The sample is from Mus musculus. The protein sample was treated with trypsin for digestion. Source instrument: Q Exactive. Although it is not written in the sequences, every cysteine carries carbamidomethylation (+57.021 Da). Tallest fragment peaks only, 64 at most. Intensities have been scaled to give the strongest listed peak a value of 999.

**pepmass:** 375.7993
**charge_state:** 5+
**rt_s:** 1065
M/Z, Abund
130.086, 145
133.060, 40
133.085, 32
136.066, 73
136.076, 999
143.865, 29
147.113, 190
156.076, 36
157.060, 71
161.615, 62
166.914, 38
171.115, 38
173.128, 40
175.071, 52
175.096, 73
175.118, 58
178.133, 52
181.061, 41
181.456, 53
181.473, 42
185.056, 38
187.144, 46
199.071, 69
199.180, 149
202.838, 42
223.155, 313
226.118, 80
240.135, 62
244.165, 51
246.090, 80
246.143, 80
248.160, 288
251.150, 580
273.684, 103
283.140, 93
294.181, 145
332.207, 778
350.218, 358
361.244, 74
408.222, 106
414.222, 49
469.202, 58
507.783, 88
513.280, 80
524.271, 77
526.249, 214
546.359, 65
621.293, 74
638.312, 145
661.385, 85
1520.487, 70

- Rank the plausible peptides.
  HLVYESDQNKDGKLTK, confident, 99%

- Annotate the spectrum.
  130.09: y1-NH3
136.08: immonium Y
147.11: y1
223.16: a2
248.16: y2
251.15: b2
273.68: y5++
332.21: b3-H2O
350.22: b3
361.24: y3
507.78: y9-NH3++
513.28: b4
546.36: y5
661.39: y6

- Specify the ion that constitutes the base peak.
  The ion at m/z 136.076 is immonium Y, corresponding to the immonium ion of tyrosine.

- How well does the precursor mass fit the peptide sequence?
  The m/z calculates to 375.7980, so the error is +3.6 ppm.

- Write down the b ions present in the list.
  b2, b3 and b4.